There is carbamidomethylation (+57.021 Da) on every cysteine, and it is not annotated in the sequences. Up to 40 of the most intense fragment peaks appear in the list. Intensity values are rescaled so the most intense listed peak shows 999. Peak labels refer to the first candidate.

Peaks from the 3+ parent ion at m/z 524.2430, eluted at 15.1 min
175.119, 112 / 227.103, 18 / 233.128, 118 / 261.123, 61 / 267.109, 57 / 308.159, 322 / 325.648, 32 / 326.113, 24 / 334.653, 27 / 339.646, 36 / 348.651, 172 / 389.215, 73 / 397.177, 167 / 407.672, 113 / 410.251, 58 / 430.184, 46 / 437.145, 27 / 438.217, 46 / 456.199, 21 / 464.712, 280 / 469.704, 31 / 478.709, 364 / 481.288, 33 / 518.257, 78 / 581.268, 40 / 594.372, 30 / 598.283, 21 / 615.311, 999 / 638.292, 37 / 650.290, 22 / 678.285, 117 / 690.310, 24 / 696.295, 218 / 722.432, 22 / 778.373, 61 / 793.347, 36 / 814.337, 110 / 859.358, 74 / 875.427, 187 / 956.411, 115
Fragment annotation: 175.119 is y1, 227.103 is int(PE), 233.128 is int(PY-CO), 261.123 is int(PY), 267.109 is b2, 308.159 is y5²⁺, 339.646 is b6-H2O²⁺, 348.651 is b6²⁺, 389.215 is y3, 397.177 is b7²⁺, 438.217 is y7²⁺, 469.704 is b8-H2O²⁺, 478.709 is b8²⁺, 518.257 is y4, 581.268 is b5, 598.283 is y5-NH3, 615.311 is y5, 678.285 is b6-H2O, 696.295 is b6, 778.373 is y6, 793.347 is b7, 875.427 is y7, 956.411 is b8
Likeliest peptide: HEKDADPYPEVDR - 0.99
Molecular formula: C67H99N19O25
Matched intensity: 78%
Cleavages seen: 8 of 12
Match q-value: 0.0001
Order taken from the database: H1-E2, K3-A5, V11-D12

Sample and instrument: Sample organism: Toxoplasma gondii ME49. Sample details: extract: streptavidin enrichment of biotinylated proteins, in-gel tryptic digest. The protease here was trypsin.